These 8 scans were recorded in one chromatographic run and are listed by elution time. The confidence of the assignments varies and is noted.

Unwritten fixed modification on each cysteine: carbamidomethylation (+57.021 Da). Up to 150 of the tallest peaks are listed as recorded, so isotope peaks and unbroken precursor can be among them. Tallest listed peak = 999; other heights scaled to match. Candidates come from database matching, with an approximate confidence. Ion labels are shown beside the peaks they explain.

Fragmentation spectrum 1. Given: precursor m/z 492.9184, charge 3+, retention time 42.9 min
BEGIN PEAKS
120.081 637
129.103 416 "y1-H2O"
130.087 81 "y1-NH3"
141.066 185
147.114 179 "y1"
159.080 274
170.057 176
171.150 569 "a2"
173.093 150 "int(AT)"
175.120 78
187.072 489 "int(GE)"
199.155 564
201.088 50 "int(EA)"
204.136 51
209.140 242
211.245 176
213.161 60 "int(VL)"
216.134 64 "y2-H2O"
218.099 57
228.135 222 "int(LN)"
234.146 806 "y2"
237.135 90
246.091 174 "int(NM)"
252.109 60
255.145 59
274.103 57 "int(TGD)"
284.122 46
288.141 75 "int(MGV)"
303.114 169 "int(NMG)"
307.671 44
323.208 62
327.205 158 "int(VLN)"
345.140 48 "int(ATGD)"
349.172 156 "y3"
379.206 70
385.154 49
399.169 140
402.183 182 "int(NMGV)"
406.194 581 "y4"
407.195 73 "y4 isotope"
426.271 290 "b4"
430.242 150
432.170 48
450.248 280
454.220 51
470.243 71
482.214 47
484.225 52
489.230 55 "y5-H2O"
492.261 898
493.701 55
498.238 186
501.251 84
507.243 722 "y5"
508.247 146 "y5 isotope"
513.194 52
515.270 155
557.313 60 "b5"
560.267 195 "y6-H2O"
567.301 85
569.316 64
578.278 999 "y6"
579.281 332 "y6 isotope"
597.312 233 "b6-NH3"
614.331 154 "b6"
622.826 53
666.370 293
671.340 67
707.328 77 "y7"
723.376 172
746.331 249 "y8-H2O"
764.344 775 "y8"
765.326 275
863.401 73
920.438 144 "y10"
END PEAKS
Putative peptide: VVLNMGVGEATGDSK
How sure: secure, 99%
Bonds covered: 11 of 14
Protein match: Large ribosomal subunit protein uL5 (rplE, Q57CS0)
Taxon: Brucella abortus
Precursor neutral mass: 1475.733 Da

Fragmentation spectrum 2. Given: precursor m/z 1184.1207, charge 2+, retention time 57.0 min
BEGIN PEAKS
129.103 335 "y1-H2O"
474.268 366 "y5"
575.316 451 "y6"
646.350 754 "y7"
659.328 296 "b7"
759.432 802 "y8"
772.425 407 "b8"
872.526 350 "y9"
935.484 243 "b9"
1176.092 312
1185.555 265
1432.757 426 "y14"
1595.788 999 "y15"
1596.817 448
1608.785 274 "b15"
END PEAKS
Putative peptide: LKGDSGTIYTCDALIIATGAQAK
How sure: probable, 90%
Bonds covered: 8 of 22
Protein match: Thioredoxin reductase (trxB, Q57C14)
Taxon: Brucella abortus
Precursor neutral mass: 2366.227 Da

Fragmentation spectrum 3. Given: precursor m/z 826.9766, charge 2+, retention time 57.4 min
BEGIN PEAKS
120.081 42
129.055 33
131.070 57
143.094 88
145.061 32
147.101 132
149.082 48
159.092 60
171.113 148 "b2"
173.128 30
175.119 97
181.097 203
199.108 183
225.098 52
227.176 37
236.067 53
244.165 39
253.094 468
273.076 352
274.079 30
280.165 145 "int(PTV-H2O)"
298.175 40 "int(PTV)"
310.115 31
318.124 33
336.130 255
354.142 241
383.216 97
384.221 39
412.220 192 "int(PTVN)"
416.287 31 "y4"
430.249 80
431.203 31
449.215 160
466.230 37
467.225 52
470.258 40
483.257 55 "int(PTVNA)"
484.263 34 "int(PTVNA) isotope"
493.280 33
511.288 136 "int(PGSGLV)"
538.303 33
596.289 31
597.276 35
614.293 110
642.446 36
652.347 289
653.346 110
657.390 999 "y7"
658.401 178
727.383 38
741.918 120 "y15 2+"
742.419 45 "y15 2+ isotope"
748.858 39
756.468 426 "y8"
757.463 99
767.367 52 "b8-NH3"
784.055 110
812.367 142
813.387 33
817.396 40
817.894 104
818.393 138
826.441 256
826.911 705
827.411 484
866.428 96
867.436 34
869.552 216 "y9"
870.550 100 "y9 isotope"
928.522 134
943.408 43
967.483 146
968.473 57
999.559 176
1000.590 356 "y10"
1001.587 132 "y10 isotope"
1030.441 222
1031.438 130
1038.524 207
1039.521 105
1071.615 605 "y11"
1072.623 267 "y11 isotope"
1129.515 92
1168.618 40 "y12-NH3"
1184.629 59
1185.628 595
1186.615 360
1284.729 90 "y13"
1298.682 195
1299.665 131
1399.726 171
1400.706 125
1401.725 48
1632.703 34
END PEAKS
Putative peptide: VAPTVNAMIVPGSGLVK
How sure: favoured, 70%
Runners-up: VAPTNVAMIVPGSGLVK - outside chance, 30%
These differ by one swap of neighbours.
Precursor neutral mass: 1651.939 Da
Looks chimeric with: AASGADCIVTDTWVSMGQEDHAR, charge 3, m/z 826.37; its peaks: y1 175.119, y3 383.216, y7 812.367, y8 943.408, y9 1030.441, y10 1129.515, y14 1632.703

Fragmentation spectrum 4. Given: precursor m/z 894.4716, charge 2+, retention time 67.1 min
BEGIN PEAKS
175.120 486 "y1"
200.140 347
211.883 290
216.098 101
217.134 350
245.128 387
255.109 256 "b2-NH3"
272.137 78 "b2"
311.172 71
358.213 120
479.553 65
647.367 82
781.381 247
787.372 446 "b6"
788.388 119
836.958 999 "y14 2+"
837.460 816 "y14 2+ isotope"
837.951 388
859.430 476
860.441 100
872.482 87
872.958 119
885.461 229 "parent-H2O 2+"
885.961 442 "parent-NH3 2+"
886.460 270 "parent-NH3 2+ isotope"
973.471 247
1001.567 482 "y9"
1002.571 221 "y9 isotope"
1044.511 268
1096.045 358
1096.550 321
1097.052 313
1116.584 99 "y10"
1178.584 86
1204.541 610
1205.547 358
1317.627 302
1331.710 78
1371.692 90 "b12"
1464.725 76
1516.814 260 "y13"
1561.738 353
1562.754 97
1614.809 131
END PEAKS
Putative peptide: DRWTLDELTVAAIER
How sure: probable, 90%
Bonds covered: 6 of 14
Protein match: Cytoplasmic protein (BruAb2_0443, Q578R7)
Taxon: Brucella abortus
Precursor neutral mass: 1786.929 Da

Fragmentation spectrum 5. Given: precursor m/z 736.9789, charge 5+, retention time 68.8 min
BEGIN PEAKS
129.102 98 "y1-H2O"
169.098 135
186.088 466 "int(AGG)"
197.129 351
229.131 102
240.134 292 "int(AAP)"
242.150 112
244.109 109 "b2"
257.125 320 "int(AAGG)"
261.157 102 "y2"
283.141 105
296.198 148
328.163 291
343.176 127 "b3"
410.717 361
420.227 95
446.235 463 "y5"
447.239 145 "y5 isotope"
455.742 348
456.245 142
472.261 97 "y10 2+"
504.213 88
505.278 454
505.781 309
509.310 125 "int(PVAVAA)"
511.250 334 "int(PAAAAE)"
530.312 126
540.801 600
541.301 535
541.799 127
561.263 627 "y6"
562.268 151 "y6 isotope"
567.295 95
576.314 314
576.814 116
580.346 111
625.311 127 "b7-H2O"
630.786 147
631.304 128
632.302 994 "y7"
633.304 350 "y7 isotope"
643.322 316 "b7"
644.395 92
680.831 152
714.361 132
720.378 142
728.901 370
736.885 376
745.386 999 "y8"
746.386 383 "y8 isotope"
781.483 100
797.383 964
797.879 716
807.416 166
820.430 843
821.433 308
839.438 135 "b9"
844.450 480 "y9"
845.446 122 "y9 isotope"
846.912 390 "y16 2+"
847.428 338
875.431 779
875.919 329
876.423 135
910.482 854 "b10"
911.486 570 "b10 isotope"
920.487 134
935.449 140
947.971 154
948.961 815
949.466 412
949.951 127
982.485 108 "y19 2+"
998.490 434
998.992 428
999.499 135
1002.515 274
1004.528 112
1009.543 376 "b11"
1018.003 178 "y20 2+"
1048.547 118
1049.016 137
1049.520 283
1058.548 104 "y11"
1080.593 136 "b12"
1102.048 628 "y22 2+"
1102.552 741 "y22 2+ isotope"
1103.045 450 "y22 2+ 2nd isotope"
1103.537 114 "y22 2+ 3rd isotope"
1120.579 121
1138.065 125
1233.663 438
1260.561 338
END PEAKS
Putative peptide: WGVSAAAPVAVAAAGGAAPAAAAEEKTEFDVVLADGGANK
How sure: probable, 90%
Bonds covered: 19 of 39
Protein match: Large ribosomal subunit protein bL12 (rplL, P0A470)
Taxon: Brucella abortus
Precursor neutral mass: 3679.858 Da
Looks chimeric with: QILAELSPYVWR, charge 2, m/z 737.91; its peaks: b2 242.150, y5 720.378, y6 807.416, y9 1120.579, y10 1233.663

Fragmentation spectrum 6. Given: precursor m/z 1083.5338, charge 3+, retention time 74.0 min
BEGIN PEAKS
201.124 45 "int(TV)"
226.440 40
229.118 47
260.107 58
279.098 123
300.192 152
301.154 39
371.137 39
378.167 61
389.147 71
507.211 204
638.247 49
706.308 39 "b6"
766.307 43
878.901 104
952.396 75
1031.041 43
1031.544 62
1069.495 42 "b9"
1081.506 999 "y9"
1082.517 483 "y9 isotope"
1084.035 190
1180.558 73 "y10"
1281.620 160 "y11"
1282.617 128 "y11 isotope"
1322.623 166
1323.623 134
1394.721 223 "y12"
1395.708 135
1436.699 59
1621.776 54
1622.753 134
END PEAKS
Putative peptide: M[Oxidation]KETAESYLGETVTQAVITVPAYFNDAQR
How sure: uncertain, 60%
Precursor neutral mass: 3247.580 Da

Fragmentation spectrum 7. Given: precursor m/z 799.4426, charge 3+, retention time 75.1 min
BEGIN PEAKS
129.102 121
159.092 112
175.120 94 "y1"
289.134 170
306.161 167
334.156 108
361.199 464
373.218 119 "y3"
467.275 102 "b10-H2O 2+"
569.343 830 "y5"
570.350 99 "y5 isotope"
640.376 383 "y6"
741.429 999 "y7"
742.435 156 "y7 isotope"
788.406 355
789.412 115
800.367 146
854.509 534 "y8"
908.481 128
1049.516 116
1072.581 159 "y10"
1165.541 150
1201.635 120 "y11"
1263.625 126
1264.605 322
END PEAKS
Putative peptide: AGKPVVVATQMLESMITAPVPTR
How sure: probable, 90%
Bonds covered: 8 of 22
Protein match: Pyruvate kinase (pyk, Q57BD3)
Taxon: Brucella abortus
Precursor neutral mass: 2395.306 Da

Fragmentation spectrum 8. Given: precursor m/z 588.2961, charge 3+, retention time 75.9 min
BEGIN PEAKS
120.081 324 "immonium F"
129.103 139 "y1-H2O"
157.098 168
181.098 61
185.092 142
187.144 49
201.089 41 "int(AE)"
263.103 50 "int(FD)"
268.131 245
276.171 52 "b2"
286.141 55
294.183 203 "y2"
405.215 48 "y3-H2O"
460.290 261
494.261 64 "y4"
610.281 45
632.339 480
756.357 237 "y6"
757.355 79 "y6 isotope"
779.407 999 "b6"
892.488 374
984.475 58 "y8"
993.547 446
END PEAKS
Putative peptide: FKDIFQEVFDAEFK
How sure: probable, 90%
Bonds covered: 5 of 13
Protein match: Isocitrate dehydrogenase [NADP] (BruAb1_1204, Q57CU2)
Taxon: Brucella abortus
Precursor neutral mass: 1761.866 Da

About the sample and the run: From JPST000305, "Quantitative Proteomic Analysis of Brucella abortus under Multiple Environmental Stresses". The sample was prepared from Brucella abortus. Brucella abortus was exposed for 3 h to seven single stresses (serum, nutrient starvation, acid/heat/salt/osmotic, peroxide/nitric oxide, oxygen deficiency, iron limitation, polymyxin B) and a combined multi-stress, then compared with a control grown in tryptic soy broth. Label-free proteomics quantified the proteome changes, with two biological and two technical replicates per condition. Cells were washed, sonicated in lysis buffer, then proteins were reduced, alkylated and trypsin-digested in solution. Nano-LC C18, 195 min gradient, Q Exactive HF, data-dependent top-15 HCD, label-free quantification with Proteome Discoverer/SEQUEST. Experimental condition: strain: 104-M; material: cells. Enzyme: trypsin.